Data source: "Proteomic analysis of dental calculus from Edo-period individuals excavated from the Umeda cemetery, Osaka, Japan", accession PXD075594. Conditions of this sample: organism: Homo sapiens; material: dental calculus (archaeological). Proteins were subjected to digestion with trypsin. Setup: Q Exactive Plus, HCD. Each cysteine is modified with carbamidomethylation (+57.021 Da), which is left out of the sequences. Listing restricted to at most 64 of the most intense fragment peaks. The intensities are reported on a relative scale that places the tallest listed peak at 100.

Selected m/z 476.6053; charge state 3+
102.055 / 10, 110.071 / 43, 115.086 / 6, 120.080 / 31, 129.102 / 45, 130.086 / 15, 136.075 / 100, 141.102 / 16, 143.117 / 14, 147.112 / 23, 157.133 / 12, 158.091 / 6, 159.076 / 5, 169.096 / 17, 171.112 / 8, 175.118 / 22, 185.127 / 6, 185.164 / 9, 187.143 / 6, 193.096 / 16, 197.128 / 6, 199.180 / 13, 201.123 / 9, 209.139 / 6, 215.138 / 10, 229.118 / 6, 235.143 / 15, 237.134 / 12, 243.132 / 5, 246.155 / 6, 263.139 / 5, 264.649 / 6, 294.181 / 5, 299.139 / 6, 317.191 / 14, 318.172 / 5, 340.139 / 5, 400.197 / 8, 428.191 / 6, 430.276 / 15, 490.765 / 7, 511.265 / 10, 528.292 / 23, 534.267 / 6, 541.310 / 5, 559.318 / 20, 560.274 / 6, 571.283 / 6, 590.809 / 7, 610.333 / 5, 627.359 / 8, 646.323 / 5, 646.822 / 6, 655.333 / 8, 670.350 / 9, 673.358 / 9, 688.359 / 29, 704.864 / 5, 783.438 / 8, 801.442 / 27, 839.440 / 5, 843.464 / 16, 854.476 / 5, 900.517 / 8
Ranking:
1) KYVHVLEELAAR	firm
Mass error: +0.6 ppm
Explained intensity: 56%
Backbone bonds with an ion: 8 of 11
Neutral mass: 1426.794 Da
Residues whose order the peaks leave open: K1-H4
What each peak is: 136.075 (Imm-Y) | 110.071 (Imm-H) | 688.359 (y6) | 801.442 (y7) | 528.292 (b4) | 175.118 (y1) | 559.318 (y5) | 235.143 (int(YV-CO)) | 430.276 (y4) | 317.191 (y3) | 157.133 (int(LA-CO)) | 237.134 (int(VH)) | 511.265 (b4-NH3) | 102.055 (Imm-E) | 215.138 (int(LE-CO)) | 670.350 (y6-H2O) | 900.517 (y8) | 627.359 (b5) | 400.197 (int(YVH)) | 783.438 (y7-H2O) | 490.765 (b8-H2O++) | 209.139 (int(VH-CO)) | 158.091 (y1-NH3) | 264.649 (b4++) | 185.127 (int(LA)) | 246.155 (y2) | 243.132 (int(LE)) | 541.310 (y5-H2O) | 610.333 (b5-NH3) | 263.139 (int(YV))